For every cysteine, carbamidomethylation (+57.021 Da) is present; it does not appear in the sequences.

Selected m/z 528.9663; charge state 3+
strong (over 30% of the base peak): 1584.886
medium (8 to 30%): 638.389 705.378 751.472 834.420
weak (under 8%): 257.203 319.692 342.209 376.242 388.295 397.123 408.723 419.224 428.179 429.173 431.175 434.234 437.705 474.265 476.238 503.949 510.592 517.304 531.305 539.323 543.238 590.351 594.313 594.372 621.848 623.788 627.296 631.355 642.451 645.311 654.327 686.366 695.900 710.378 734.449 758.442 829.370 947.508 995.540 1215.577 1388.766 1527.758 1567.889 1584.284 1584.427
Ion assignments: 1584.886 (precursor), 638.389 (y5), 834.420 (b7), 751.472 (y6), 947.508 (b8), 319.692 (y5++), 376.242 (y6++), 734.449 (y6-NH3)
Best match: QAM[Oxidation]FLNLIYKSLK [uncertain]
Neutral mass: 1583.877 Da

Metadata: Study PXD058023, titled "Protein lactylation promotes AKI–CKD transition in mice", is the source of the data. Taxon: Mus musculus. Recorded for this sample: material: kidney. Proteins were subjected to digestion with trypsin. Mass spectrometer: timsTOF Pro. Charge deconvolution was applied to those fragments whose charge was readable.